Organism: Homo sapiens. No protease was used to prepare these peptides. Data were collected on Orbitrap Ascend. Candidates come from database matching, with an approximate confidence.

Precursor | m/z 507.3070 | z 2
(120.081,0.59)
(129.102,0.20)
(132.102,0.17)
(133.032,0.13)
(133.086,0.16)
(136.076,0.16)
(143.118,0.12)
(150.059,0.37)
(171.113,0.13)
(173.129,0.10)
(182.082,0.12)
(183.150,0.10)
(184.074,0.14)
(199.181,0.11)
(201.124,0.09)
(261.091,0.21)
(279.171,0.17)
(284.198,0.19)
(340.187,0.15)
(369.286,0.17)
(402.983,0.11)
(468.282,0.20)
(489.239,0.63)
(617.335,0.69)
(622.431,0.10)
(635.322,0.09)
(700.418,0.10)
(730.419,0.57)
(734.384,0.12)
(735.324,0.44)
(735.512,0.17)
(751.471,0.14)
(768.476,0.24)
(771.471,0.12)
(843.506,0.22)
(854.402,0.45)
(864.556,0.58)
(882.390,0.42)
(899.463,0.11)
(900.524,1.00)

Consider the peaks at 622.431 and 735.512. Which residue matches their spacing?
Measured gap 113.081 versus residue mass 113.084: a match to leucine or isoleucine (L/I).

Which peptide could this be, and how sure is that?
LGLIKPLEM
Confidence: 99%

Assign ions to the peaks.
a_2: 143.12
y_1: 150.06
b_2: 171.11
y_2-H2O: 261.09
b_3: 284.20
int(PLE): 340.19
int(KPLE): 468.28
y_4: 489.24
y_5: 617.34
b_6: 622.43
y_6: 730.42
b_7: 735.51
y_7: 843.51
b_8: 864.56
y_8: 900.52

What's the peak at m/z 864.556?
m/z 864.556 is assigned as b_8, that is, the first 8 residues (LGLIKPLE), charge 1+.

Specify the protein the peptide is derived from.
Mixed lineage kinase domain-like protein (MLKL, Q8NB16), residues 36 to 44.